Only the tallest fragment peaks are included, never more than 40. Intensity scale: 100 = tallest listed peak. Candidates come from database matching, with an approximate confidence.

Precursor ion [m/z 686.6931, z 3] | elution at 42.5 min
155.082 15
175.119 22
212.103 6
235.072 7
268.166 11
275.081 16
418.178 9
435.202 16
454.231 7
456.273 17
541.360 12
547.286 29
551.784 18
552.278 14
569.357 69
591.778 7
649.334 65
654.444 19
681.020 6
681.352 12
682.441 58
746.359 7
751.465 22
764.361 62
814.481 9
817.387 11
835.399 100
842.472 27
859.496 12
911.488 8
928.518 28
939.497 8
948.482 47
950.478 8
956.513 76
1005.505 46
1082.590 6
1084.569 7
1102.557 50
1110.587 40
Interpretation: RWLLLC[+57.0215]NPGLADTIMER
Estimated confidence: secure
Mods: carbamidomethylation on C6 | Molecular formula: C90H148N26O25S2 | Precursor mass error: +1.2 ppm | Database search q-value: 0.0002 | Observed mass: 2057.057 Da | Residues the ladder does not order: R1-L3, T13-I14, M15-E16
Ion assignments: y1 = 175.119, y3 = 435.202, y5 = 649.334, y6 = 764.361, y7 = 835.399, y8 = 948.482, y9 = 1005.505, y10 = 1102.557, y10^2 = 551.784, b3 = 456.273, b4 = 569.357, b5 = 682.441, b6 = 842.472, b7 = 956.513, b9 = 1110.587, y3-17 = 418.178, y7-18 = 817.387, b7-17 = 939.497, b9-17^2 = 547.286, a4 = 541.360, a5 = 654.444, a6 = 814.481, a7 = 928.518, a9 = 1082.590, prec-17^3 = 681.020, internal PG = 155.082, internal NP = 212.103, internal PGL = 268.166, internal C[+57.0215]N = 275.081, internal PGLAD = 454.231, prec-17^3+i = 681.352

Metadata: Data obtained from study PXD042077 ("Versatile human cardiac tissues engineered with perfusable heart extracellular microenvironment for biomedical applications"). The sample was sourced from Sus scrofa domesticus. Proteolytic enzyme: trypsin. Tandem mass spectra were obtained on Q Exactive HF by means of HCD fragmentation.